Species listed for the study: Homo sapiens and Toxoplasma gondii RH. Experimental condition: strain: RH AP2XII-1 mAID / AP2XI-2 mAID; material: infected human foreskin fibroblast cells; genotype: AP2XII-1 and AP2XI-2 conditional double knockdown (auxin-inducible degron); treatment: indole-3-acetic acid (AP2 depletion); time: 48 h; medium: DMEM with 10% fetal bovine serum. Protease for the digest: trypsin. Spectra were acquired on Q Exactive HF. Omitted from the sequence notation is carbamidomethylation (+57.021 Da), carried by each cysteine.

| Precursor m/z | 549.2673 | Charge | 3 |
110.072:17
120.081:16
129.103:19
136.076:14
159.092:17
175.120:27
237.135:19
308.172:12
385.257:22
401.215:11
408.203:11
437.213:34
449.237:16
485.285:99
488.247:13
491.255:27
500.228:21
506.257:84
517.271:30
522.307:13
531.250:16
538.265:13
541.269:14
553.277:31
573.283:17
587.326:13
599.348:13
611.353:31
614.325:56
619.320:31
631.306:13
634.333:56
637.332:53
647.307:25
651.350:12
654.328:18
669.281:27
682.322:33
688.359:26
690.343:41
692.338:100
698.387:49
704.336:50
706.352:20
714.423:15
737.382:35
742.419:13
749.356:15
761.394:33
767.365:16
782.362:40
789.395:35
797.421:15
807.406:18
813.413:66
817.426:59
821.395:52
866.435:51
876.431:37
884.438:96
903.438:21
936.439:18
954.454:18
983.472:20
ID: VHAELSSTEWGTSNK (confidence 0.99)
Modified residues: none | Molecular formula: C70H108N20O26 | Theoretical neutral mass: 1644.7744 Da | Mass error: +3.5 ppm | Share of listed intensity explained: 25% | Backbone bonds with an ion: 7 of 14 | Order taken from the database: V1-H2, L5-S6, S7-E9, T12-K15
Annotated peaks:
449.237 → y4
506.257 → y5
692.338 → y6
237.135 → b2
308.172 → b3
437.213 → b4
637.332 → b6
954.454 → b9
129.103 → y1-H2O
488.247 → y5-H2O
619.320 → b6-H2O
706.352 → b7-H2O
807.406 → b8-H2O
936.439 → b9-H2O
110.072 → Imm-H
159.092 → Imm-W